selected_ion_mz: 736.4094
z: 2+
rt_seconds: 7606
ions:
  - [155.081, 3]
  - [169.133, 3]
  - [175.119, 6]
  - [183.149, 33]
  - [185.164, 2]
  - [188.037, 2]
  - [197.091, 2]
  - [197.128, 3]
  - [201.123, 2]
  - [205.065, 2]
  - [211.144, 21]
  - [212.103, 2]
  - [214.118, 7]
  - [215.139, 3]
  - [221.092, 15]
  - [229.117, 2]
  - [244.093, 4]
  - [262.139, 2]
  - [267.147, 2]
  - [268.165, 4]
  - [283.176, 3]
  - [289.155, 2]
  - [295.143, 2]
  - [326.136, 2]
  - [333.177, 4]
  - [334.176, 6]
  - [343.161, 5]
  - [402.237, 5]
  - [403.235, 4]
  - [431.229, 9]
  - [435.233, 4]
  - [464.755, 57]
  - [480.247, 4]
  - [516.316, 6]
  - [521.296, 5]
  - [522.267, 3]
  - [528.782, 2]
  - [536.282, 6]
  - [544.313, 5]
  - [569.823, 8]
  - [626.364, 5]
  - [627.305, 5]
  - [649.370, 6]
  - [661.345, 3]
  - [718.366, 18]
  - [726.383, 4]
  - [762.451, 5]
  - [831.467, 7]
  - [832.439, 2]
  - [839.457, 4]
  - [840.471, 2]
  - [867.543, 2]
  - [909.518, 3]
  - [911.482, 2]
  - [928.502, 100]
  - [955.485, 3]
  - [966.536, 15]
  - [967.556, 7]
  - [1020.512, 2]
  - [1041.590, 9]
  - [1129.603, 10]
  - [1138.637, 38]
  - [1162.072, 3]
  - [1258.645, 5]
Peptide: YGLPLPLGC[Propionamide]NVVR (70%)
Observed mass: 1470.804 Da
Marked peaks: 175.119 y1 | 183.149 internal-LP-CO | 211.144 internal-LP | 214.118 internal-NV | 221.092 b2 | 268.165 internal-GLP | 334.176 b3 | 403.235 a4 | 431.229 b4 | 464.755 y8++ | 516.316 a5 | 521.296 y9++ | 544.313 b5 | 569.823 y10++ | 626.364 y11++ | 661.345 y5 | 718.366 y6 | 911.482 y8-NH3 | 928.502 y8 | 1041.590 y9 | 1138.637 y10

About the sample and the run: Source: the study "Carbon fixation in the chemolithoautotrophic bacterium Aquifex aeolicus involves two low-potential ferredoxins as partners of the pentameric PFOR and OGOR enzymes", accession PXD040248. Sample source (organism): Aquifex aeolicus. Sample details: strain: VF5; material: cells; medium: SME mineral medium with H2/CO2 and thiosulfate; time: late exponential phase; extract: soluble fraction. Protease used: trypsin. Run on Q Exactive, fragmented with HCD.